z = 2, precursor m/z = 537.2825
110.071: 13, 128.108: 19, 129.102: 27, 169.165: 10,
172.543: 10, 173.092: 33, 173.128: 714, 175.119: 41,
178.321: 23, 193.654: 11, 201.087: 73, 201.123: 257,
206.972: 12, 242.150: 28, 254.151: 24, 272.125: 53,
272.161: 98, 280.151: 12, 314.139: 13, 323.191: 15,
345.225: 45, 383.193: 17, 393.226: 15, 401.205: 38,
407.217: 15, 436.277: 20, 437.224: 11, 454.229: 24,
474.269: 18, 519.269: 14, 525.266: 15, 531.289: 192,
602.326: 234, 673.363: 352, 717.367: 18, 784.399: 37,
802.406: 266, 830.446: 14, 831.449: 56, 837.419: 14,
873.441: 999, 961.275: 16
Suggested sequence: TVAEAAGEAVR
How sure: confident, 99%
Alternatives: none close
Mods: none; Intensity explained: 90%; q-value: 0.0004; Residues whose order the peaks leave open: T1-V2, A9-V10
What each peak is:
ion	m/z
internal-AE-CO	173.092
a2	173.128
y1	175.119
internal-AE	201.087
b2	201.123
b3-H2O	254.151
internal-AEA	272.125
b3	272.161
y3	345.225
b4-H2O	383.193
b4	401.205
y9^2+	437.224
b5-H2O	454.229
y4	474.269
b6-H2O	525.266
y5	531.289
y6	602.326
y7	673.363
y8-H2O	784.399
y8	802.406
y9	873.441

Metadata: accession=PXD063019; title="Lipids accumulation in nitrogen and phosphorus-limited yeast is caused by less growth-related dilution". The study covers Yarrowia lipolytica and Rhodotorula toruloides. Sample details: strain: IFO0880; material: cells; method: label-free data-dependent acquisition, Orbitrap Fusion Lumos. The peptides come from proteins digested with trypsin. Method used for fragmentation: HCD.